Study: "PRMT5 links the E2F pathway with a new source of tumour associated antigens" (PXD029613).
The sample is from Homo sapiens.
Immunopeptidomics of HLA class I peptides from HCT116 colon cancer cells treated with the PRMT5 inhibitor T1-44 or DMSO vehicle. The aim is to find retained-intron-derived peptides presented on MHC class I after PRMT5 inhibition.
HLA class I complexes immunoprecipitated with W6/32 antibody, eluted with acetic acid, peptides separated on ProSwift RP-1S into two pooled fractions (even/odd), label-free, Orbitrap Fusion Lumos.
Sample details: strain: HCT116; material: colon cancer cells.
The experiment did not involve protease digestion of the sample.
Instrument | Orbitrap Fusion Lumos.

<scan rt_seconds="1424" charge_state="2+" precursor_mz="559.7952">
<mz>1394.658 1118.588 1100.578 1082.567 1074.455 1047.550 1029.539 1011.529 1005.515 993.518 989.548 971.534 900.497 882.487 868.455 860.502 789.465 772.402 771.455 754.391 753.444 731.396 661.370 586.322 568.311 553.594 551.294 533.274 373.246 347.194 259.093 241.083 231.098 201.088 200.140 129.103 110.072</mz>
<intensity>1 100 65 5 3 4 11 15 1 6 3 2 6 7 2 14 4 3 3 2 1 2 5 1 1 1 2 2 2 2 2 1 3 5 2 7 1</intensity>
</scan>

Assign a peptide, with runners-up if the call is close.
{"EEAKKWKEA": 0.99}

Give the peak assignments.
y2-18 at 201.088, a2 at 231.098, b2-18 at 241.083, b2 at 259.093, y3 at 347.194, y4 at 533.274, b5-18 at 568.311, b5 at 586.322, y5 at 661.370, b6-18 at 754.391, y6-18 at 771.455, b6 at 772.402, y6 at 789.465, y7 at 860.502, b7-18 at 882.487, b7 at 900.497, y8-18 at 971.534, y8 at 989.548, b8-18 at 1011.529, b8 at 1029.539, precursor at 1118.588

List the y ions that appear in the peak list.
y3, y4, y5, y6, y7 and y8.